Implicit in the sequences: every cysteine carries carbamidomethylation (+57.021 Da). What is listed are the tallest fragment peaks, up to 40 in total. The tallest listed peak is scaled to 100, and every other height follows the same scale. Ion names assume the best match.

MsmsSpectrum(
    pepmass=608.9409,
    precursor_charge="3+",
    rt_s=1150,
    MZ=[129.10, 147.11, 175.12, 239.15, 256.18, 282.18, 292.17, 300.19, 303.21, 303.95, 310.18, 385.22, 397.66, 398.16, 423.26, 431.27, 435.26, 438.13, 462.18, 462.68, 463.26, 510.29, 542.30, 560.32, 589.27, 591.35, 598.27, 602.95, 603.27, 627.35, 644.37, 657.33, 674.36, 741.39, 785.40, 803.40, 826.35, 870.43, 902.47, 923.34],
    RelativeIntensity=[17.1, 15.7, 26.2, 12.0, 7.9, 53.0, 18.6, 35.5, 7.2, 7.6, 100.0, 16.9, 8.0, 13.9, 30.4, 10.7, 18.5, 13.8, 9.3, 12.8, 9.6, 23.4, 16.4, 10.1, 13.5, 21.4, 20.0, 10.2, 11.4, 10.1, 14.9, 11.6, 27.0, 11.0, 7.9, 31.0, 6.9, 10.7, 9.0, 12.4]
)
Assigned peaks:
- y1 +R, 175.12
- y2 +K, 303.21
- y3 +Q, 431.27
- y4 +E, 560.32
- y5 +N, 674.36
- y6 +E, 803.40
- y7 +V, 902.47
- b2 +VR, 256.18
- b3 +E(+52.91), 438.13
- b6^2 +LEN, 397.66
- b7 +E, 923.34
- b7^2, 462.18
- y4-18, 542.30
- y5-17, 657.33
- y6-18, 785.40
- b2-17, 239.15
- prec-18^3, 602.95
- prec-17^3, 603.27
Top hit: VRELENEVENEQKR, carrying an iron(III) ion in place of three protons (+52.911 Da) at an undetermined site
P(correct): 0.90
Source protein: Myosin-4 (Myh4, Q5SX39); Position in protein: 1823-1836; Neutral mass: 1823.801 Da

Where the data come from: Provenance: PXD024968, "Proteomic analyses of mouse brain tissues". The biological source of the sample is Mus musculus. enzyme=trypsin. The instrument was Q Exactive HF, and the fragmentation method was HCD.